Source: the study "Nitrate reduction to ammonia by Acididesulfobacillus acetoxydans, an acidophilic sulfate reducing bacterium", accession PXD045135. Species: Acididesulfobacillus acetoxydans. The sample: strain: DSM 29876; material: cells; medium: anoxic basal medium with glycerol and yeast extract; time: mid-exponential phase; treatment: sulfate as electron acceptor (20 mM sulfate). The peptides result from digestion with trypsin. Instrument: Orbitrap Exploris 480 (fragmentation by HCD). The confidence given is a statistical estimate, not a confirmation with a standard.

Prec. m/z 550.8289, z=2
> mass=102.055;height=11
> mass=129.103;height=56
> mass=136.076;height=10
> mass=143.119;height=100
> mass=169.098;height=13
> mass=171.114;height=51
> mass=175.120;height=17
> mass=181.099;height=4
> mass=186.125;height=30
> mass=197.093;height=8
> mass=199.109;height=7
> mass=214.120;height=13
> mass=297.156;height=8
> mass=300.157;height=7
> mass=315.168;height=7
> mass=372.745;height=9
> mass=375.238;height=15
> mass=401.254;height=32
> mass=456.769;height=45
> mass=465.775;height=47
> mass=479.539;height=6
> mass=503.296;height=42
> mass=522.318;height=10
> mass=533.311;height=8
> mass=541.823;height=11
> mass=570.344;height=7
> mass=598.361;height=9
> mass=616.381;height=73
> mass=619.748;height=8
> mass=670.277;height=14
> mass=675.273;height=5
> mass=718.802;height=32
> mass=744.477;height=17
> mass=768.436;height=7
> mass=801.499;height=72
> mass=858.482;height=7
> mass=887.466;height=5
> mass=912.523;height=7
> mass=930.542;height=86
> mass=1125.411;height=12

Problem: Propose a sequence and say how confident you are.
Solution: GIEGKIQSIR (0.99)

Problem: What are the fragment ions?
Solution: 175.120 [y1] | 375.238 [y3] | 503.296 [y4] | 616.381 [y5] | 744.477 [y6] | 372.745 [y6 2+] | 801.499 [y7] | 401.254 [y7 2+] | 930.542 [y8] | 465.775 [y8 2+] | 522.318 [y9 2+] | 171.114 [b2] | 300.157 [b3] | 598.361 [b6] | 912.523 [y8-H2O] | 456.769 [y8-H2O 2+] | 143.119 [a2] | 541.823 [p-H2O 2+] | 186.125 [internal GK] | 297.156 [internal EGK-H2O] | 315.168 [internal EGK] | 102.055 [imm(E)]